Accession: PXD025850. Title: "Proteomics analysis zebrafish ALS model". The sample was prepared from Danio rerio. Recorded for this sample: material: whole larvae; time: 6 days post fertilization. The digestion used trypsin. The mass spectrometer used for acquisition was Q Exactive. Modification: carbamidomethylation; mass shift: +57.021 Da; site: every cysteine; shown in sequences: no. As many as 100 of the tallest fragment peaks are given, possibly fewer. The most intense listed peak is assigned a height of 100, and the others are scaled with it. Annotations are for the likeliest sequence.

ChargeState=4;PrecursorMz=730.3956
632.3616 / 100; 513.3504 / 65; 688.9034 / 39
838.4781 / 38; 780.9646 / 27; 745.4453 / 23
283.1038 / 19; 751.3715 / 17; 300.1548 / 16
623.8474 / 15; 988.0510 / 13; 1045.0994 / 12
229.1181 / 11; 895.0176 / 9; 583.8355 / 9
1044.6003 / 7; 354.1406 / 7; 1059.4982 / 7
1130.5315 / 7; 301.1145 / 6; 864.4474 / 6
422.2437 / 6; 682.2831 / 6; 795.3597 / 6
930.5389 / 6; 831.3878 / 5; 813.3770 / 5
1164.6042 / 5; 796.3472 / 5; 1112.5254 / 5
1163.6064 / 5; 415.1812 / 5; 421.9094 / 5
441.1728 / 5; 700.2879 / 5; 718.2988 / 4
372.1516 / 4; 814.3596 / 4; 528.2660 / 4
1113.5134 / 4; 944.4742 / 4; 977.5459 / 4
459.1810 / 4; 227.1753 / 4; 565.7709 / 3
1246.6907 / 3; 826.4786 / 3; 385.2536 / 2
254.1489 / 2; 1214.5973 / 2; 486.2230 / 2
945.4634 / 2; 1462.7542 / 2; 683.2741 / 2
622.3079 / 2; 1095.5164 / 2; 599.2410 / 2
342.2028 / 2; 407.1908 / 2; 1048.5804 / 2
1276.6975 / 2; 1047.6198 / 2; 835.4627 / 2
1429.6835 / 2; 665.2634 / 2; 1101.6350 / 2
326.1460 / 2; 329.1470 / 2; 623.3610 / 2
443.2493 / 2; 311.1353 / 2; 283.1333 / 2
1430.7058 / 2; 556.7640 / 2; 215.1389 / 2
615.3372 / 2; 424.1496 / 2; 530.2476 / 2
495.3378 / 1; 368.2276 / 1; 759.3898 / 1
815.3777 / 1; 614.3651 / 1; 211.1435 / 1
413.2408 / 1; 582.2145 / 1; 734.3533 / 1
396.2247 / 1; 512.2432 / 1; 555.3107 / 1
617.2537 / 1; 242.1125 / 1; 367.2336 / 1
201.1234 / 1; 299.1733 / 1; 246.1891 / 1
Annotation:
  201.1234 internal-LD-CO
  211.1435 internal-LP
  215.1389 internal-TL
  227.1753 internal-LL
  229.1181 internal-LD
  283.1038 b3-H2O
  300.1548 internal-LDA
  301.1145 b3
  342.2028 internal-LLD
  354.1406 b4-H2O
  368.2276 y3-NH3
  372.1516 b4
  385.2536 y3
  413.2408 internal-LLDA
  415.1812 internal-DALD
  421.9094 y11³⁺
  422.2437 y11³⁺ 13C
  441.1728 b5-H2O
  443.2493 internal-TLLD
  459.1810 b5
  495.3378 y4-H2O
  513.3504 y4
  583.8355 y10²⁺
  599.2410 b7-H2O
  617.2537 b7
  623.3610 y11-H2O²⁺
  623.8474 y11-NH3²⁺
  632.3616 y11²⁺
  688.9034 y12²⁺
  700.2879 b8-H2O
  718.2988 b8
  745.4453 y13²⁺
  780.9646 y14²⁺
  813.3770 b9-H2O
  814.3596 b9-NH3
  826.4786 y7
  831.3878 b9
  838.4781 y15²⁺
  895.0176 y16²⁺
  930.5389 y17²⁺
  944.4742 b10
  988.0510 y18²⁺
  1044.6003 y19²⁺
  1045.0994 y19²⁺ 13C
  1059.4982 b11
  1112.5254 b12-H2O
  1113.5134 b12-NH3
  1130.5315 b12
  1246.6907 y11-NH3
  1429.6835 b15
Peptide call: EGNASGTTLLDALDAILPPSRPTDKPLR (near certain)
PTMs: none; Theoretical neutral mass: 2917.5509 Da; Backbone bonds with an ion: 18 of 27; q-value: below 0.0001; Order taken from the database: E1-N3, G6-T7, P19-R21, P22-D24, P26-R28